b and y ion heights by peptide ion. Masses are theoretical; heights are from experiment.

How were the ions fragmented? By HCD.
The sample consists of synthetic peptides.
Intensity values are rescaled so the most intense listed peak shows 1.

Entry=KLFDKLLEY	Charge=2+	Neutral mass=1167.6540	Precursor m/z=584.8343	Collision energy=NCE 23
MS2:
1040.566 [0.58] <y8>
987.587 [0.19] <b8>
927.482 [0.73] <y7>
858.545 [0.45] <b7>
780.414 [0.14] <y6>
745.461 [0.15] <b6>
665.387 [0.12] <y5>
632.377 [0.07] <b5>
537.292 [0.02] <y4>
504.282 [0.14] <b4>
494.297 [1.00] <b8^2>
429.776 [0.04] <b7^2>
424.208 [0.07] <y3>
389.255 [0.07] <b3>
311.124 [0.19] <y2>
242.186 [0.20] <b2>
182.081 [0.19] <y1>

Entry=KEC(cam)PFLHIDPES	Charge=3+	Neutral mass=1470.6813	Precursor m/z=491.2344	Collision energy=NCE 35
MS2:
1140.551 [0.05] <b9>
1025.524 [0.03] <b8>
912.440 [0.11] <b7>
775.381 [0.28] <b6>
683.827 [0.01] <b11^2>
662.297 [0.04] <b5>
619.305 [0.06] <b10^2>
570.779 [1.00] <b9^2>
515.228 [0.02] <b4>
513.266 [0.04] <b8^2>
456.723 [0.36] <b7^2>
418.175 [0.11] <b3>
258.145 [0.05] <b2>
106.050 [0.70] <y1>

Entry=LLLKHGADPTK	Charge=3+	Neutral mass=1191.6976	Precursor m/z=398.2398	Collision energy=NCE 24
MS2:
853.453 [0.03] <y8>
848.499 [0.03] <b8>
725.358 [0.30] <y7>
588.299 [0.19] <y6>
540.314 [0.79] <y10^2>
523.803 [0.03] <b10^2>
483.772 [1.00] <y9^2>
473.279 [0.01] <b9^2>
460.240 [0.04] <y4>
427.230 [0.16] <y8^2>
424.753 [0.34] <b8^2>
363.182 [0.23] <y7^2>
345.213 [0.74] <y3>
331.721 [0.01] <b6^2>
303.210 [0.02] <b5^2>
248.160 [0.06] <y2>
227.175 [0.25] <b2>
147.113 [0.12] <y1>

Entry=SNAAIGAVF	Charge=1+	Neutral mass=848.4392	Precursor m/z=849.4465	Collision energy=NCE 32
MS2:
684.367 [0.09] <b8>
585.299 [0.23] <b7>
514.262 [0.12] <b6>
506.297 [0.04] <y5>
457.241 [0.15] <b5>
344.156 [1.00] <b4>
273.119 [0.79] <b3>
265.155 [0.13] <y2>
202.082 [0.14] <b2>